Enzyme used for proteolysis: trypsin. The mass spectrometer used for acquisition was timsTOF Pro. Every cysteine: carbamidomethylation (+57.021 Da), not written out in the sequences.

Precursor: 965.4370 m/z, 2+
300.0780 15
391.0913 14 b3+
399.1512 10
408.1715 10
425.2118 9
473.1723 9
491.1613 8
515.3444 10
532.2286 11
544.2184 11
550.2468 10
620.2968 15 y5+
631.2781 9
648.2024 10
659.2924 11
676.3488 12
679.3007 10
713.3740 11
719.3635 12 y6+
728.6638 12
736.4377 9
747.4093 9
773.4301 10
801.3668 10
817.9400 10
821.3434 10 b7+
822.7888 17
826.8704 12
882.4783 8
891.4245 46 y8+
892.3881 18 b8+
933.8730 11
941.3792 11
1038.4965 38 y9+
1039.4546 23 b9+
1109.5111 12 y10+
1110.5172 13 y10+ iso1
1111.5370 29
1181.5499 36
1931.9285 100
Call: DDCVFLAAFGDVSQTER
Confidence in the match: strong
Other possibilities: none close
Modifications: only the fixed ones; Molecular formula: C82H124N22O30S; Precursor error: +1.0 ppm; Share of listed intensity explained: 31%; Measured neutral mass: 1928.859 Da